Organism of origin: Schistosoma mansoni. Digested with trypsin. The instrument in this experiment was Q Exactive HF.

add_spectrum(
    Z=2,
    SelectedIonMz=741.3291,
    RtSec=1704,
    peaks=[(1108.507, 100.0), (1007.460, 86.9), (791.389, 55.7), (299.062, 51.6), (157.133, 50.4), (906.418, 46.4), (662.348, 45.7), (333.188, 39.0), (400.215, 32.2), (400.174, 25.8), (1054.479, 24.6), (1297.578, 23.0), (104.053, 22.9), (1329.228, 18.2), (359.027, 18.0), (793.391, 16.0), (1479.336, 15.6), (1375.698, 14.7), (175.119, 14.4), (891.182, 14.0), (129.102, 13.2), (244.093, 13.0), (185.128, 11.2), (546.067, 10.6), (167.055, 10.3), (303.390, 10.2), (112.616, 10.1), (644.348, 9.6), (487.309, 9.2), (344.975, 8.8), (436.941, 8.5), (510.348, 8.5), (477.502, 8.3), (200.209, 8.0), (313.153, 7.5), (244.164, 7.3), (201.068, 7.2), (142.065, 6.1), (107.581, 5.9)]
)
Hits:
* MNQTTDESLEASR, 0.99
PTMs: none
Chemical formula: C57H96N18O26S
Calculated monoisotopic mass: 1480.6464 Da
Precursor mass error: -1.8 ppm
Intensity explained: 46%
From protein: Synaptosomal-associated protein (G4V9U7)
Taxon: Schistosoma mansoni
Precursor neutral mass: 1480.644 Da
Order taken from the database: M1-Q3, S8-E10, A11-S12
Peak assignments: 104.053 [imm(M)] | 175.119 [y1+] | 333.188 [y3+] | 662.348 [y6+] | 791.389 [y7+] | 906.418 [y8+] | 1007.460 [y9+] | 1108.507 [y10+]